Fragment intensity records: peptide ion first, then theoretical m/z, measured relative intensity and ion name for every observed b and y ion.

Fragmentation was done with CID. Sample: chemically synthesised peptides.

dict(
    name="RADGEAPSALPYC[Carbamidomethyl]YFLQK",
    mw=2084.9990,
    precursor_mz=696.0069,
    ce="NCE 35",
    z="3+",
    ions=[(228.146, 2, "b2"), (268.166, 5, "y4 2+"), (275.171, 12, "y2"), (300.640, 3, "b6 2+"), (343.172, 5, "b3"), (349.167, 12, "b7 2+"), (349.697, 12, "y5 2+"), (388.255, 48, "y3"), (392.683, 10, "b8 2+"), (428.201, 199, "b9 2+"), (429.713, 14, "y6 2+"), (484.743, 411, "b10 2+"), (511.244, 4, "y7 2+"), (529.237, 10, "b5"), (533.270, 46, "b11 2+"), (535.324, 49, "y4"), (559.771, 999, "y8 2+"), (600.274, 73, "b6"), (614.801, 19, "b12 2+"), (616.313, 113, "y9 2+"), (651.831, 9, "y10 2+"), (698.387, 2, "y5"), (743.874, 38, "y12 2+"), (776.348, 79, "b14 2+"), (784.358, 20, "b8"), (849.883, 110, "b15 2+"), (855.396, 369, "b9"), (858.418, 43, "y6"), (906.425, 95, "b16 2+"), (968.480, 425, "b10"), (970.454, 195, "b17 2+"), (1021.481, 31, "y7"), (1118.534, 678, "y8"), (1228.596, 8, "b12"), (1231.618, 15, "y9"), (1302.655, 3, "y10")]
)

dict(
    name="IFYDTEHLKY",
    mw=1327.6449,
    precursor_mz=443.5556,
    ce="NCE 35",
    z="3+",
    ions=[(182.081, 12, "y1"), (212.134, 1, "y3 2+"), (261.160, 91, "b2"), (280.663, 4, "y4 2+"), (310.176, 10, "y2"), (345.184, 1, "y5 2+"), (395.708, 23, "y6 2+"), (423.260, 7, "y3"), (424.223, 4, "b3"), (453.222, 20, "y7 2+"), (453.703, 20, "b7 2+"), (510.245, 1, "b8 2+"), (534.753, 999, "y8 2+"), (539.250, 6, "b4"), (560.319, 6, "y4"), (574.293, 4, "b9 2+"), (608.288, 261, "y9 2+"), (640.298, 1, "b5"), (689.362, 2, "y5"), (769.340, 1, "b6"), (790.409, 10, "y6"), (905.436, 8, "y7"), (906.399, 7, "b7"), (1019.483, 1, "b8"), (1068.500, 1, "y8")]
)

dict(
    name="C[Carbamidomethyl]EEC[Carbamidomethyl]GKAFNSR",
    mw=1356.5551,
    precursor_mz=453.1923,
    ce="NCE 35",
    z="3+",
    ions=[(175.119, 11, "y1"), (262.135, 157, "y4 2+"), (262.151, 157, "y2"), (290.081, 136, "b2"), (297.653, 41, "y5 2+"), (361.701, 33, "y6 2+"), (376.194, 213, "y3"), (382.639, 37, "b6 2+"), (390.212, 258, "y7 2+"), (418.157, 57, "b7 2+"), (419.123, 67, "b3"), (470.227, 300, "y8 2+"), (491.691, 10, "b8 2+"), (523.262, 209, "y4"), (534.748, 999, "y9 2+"), (579.154, 25, "b4"), (592.229, 11, "b10 2+"), (594.299, 255, "y5"), (636.175, 34, "b5"), (722.394, 7, "y6"), (764.270, 25, "b6"), (779.416, 11, "y7"), (835.307, 10, "b7"), (939.447, 1, "y8"), (982.376, 1, "b8")]
)

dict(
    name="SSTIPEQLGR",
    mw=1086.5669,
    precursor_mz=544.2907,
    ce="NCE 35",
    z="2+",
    ions=[(175.071, 24, "b2"), (175.119, 24, "y1"), (232.140, 17, "y2"), (276.119, 41, "b3"), (345.224, 36, "y3"), (350.193, 56, "y6 2+"), (389.203, 206, "b4"), (406.735, 10, "y7 2+"), (457.259, 48, "y8 2+"), (473.283, 16, "y4"), (486.256, 7, "b5"), (602.326, 12, "y5"), (615.298, 12, "b6"), (699.378, 999, "y6"), (743.357, 83, "b7"), (812.462, 32, "y7"), (856.441, 10, "b8"), (913.463, 24, "b9"), (913.510, 24, "y8"), (1000.542, 1, "y9")]
)

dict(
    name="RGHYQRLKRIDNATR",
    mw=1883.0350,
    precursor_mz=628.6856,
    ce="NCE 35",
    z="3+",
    ions=[(214.130, 6, "b2"), (321.659, 5, "b5 2+"), (345.182, 9, "y6 2+"), (347.204, 29, "y3"), (351.189, 17, "b3"), (399.710, 128, "b6 2+"), (423.233, 21, "y7 2+"), (456.252, 29, "b7 2+"), (461.247, 999, "y4"), (487.281, 58, "y8 2+"), (514.252, 49, "b4"), (520.299, 97, "b8 2+"), (543.823, 97, "y9 2+"), (576.274, 556, "y5"), (598.350, 260, "b9 2+"), (621.873, 6, "y10 2+"), (642.311, 67, "b5"), (654.892, 147, "b10 2+"), (689.358, 134, "y6"), (712.405, 980, "b11 2+"), (767.434, 12, "y12 2+"), (769.427, 52, "b12 2+"), (798.412, 33, "b6"), (835.964, 159, "y13 2+"), (845.459, 30, "y7"), (855.469, 479, "b14 2+"), (864.474, 690, "y14 2+"), (911.496, 15, "b7"), (973.554, 6, "y8"), (1039.591, 13, "b8"), (1086.638, 9, "y9")]
)

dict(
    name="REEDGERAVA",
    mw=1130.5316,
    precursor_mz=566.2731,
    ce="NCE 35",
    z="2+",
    ions=[(286.151, 75, "b2"), (301.666, 11, "y6 2+"), (415.194, 96, "b3"), (416.262, 92, "y4"), (423.701, 6, "y8 2+"), (472.215, 118, "b8 2+"), (521.749, 301, "b9 2+"), (530.221, 999, "b4"), (545.304, 20, "y5"), (602.326, 701, "y6"), (716.285, 77, "b6"), (717.353, 56, "y7"), (846.395, 25, "y8"), (872.386, 6, "b7"), (975.438, 34, "y9")]
)

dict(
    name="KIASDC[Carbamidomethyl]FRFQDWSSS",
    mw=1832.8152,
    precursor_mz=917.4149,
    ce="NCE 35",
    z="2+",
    ions=[(280.114, 13, "y3"), (313.223, 36, "b3"), (400.255, 34, "b4"), (466.193, 121, "y4"), (489.745, 9, "b8 2+"), (506.728, 5, "y8 2+"), (515.282, 359, "b5"), (563.279, 33, "b9 2+"), (580.262, 18, "y9 2+"), (581.220, 42, "y5"), (627.308, 84, "b10 2+"), (660.277, 5, "y10 2+"), (675.313, 120, "b6"), (684.822, 999, "b11 2+"), (709.279, 45, "y6"), (761.307, 15, "y12 2+"), (777.862, 880, "b12 2+"), (796.825, 34, "y13 2+"), (821.378, 765, "b13 2+"), (822.381, 138, "b7"), (853.367, 95, "y14 2+"), (856.347, 536, "y7"), (864.894, 859, "b14 2+"), (978.483, 241, "b8"), (1012.448, 307, "y8"), (1125.551, 192, "b9"), (1159.517, 140, "y9"), (1253.609, 356, "b10"), (1319.547, 813, "y10"), (1368.636, 839, "b11"), (1434.574, 135, "y11"), (1521.606, 327, "y12"), (1554.716, 38, "b12"), (1592.643, 573, "y13"), (1641.748, 9, "b13"), (1705.728, 156, "y14")]
)

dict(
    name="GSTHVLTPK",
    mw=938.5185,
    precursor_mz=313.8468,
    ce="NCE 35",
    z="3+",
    ions=[(122.586, 5, "y2 2+"), (145.061, 99, "b2"), (147.113, 36, "y1"), (173.110, 36, "y3 2+"), (192.087, 8, "b4 2+"), (244.166, 38, "y2"), (246.108, 5, "b3"), (279.186, 40, "y5 2+"), (298.164, 80, "b6 2+"), (345.213, 77, "y3"), (347.716, 38, "y6 2+"), (348.687, 187, "b7 2+"), (383.167, 12, "b4"), (397.214, 36, "b8 2+"), (398.240, 999, "y7 2+"), (441.756, 99, "y8 2+"), (458.297, 23, "y4"), (482.236, 5, "b5"), (557.366, 17, "y5"), (696.367, 2, "b7")]
)